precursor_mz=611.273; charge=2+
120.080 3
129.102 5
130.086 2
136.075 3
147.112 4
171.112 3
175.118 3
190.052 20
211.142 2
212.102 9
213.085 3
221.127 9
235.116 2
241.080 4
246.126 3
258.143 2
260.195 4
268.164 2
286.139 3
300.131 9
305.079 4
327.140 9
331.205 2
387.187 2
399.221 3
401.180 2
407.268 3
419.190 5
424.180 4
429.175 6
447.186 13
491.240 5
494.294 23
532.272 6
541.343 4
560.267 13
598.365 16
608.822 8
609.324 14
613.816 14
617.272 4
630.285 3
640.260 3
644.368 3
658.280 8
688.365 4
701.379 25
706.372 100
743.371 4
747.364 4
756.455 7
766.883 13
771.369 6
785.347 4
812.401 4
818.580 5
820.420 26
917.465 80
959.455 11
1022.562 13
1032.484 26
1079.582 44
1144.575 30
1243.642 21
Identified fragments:
mz,ion
147.11,y1
260.20,y2
407.27,y3
494.29,y4
609.32,y5
706.37,y6
820.42,y7
917.47,y8
190.05,b1
305.08,b2
129.10,y1-H2O
130.09,y1-NH3
688.37,y6-H2O
241.08,b2-CH4SO
212.10,int. PN
213.09,int. DP
424.18,int. DPNP
447.19,int. PDSF
560.27,int. PDSFI
658.28,int. PNPDSF
120.08,imm(F)
Sequences that fit:
* [Acetyl]-M[Oxidation]DPNPDSFIK (0.99)
Chemical formula: C53H80N12O19S
Matched intensity: 49%
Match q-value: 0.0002
Protein match: Uncharacterized protein (PPAR00522_LOCUS380, A0A7S0UM43)
Location: 1-10
Order taken from the database: none

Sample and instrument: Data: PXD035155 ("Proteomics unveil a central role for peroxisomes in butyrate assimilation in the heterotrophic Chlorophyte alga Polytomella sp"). Material from Polytomella sp. SAG 198.80 was analysed. Sample conditions: strain: SAG 198.80; material: cells; medium: HAP medium with acetate (1 gC/L); time: exponential growth phase. The peptides come from proteins digested with trypsin. MS used: Q Exactive HF.